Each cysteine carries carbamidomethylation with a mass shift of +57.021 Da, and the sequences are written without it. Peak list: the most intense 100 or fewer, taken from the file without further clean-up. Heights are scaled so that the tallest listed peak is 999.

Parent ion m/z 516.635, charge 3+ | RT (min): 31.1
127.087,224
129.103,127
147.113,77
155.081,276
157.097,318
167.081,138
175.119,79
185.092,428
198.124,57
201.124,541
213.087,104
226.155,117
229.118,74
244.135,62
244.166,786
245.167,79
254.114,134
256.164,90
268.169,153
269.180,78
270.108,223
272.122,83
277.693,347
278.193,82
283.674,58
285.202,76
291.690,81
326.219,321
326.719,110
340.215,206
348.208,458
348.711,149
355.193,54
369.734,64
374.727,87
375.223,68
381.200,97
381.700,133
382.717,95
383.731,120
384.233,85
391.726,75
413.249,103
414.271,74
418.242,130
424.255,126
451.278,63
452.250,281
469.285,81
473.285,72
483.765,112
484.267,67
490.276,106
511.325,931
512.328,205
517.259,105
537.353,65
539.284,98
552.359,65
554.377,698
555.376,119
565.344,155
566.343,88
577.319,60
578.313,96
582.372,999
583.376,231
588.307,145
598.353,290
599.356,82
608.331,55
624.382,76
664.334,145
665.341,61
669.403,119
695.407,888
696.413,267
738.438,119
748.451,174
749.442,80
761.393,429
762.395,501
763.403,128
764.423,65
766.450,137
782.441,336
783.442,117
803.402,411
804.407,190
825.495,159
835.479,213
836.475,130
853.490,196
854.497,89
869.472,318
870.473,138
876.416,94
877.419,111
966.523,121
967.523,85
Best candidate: KRPSLPSSPSPGLPK (very strong, 99%)
Modified residues: none | Elemental formula: C69H118N20O20 | Intensity explained: 69% | Bonds covered: 11 of 14 | Source protein: Transforming growth factor beta-1-induced transcript 1 protein (TGFB1I1, O43294) | Protein positions: 134-148 | Protein's organism: Homo sapiens | Residues whose order the peaks leave open: K1-R2, P3-S4, G12-L13
Peak identities: 127.087 = int(PG-CO), 129.103 = y1-H2O, 147.113 = y1, 155.081 = int(PG), 157.097 = int(PS-CO), 167.081 = int(PS-H2O), 185.092 = int(PS), 201.124 = int(SL), 226.155 = y2-H2O, 244.166 = y2, 245.167 = y2+i, 254.114 = int(PSS-H2O), 256.164 = y5^2, 272.122 = int(PSS), 285.202 = b2, 291.690 = b5^2, 340.215 = b6^2, 348.208 = y7^2, 348.711 = y7^2+i, 374.727 = b7-H2O^2, 375.223 = b7-NH3^2, 382.717 = y8-H2O^2, 383.731 = b7^2, 384.233 = b7^2+i, 391.726 = y8^2, 414.271 = y4, 418.242 = b8-H2O^2, 451.278 = b4-H2O, 452.250 = int(PSPGL), 469.285 = b4, 483.765 = y10^2, 484.267 = y10^2+i, 511.325 = y5, 512.328 = y5+i, 554.377 = a5, 555.376 = a5+i, 565.344 = b5-NH3, 566.343 = b5-NH3+i, 582.372 = b5, 583.376 = b5+i, 598.353 = y6, 599.356 = y6+i, 695.407 = y7, 696.413 = y7+i, 748.451 = b7-H2O, 764.423 = y8-H2O, 766.450 = b7, 782.441 = y8, 783.442 = y8+i, 825.495 = a8, 835.479 = b8-H2O, 853.490 = b8, 854.497 = b8+i, 869.472 = y9, 870.473 = y9+i, 966.523 = y10, 967.523 = y10+i

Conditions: The sample was prepared from Homo sapiens. Experimental condition: material: L-PRF conditioned medium; extract: conditioned medium, 3 kDa ultrafiltration. Peptides were generated by digestion with trypsin. Instrument: LTQ Orbitrap Elite (fragmentation by HCD).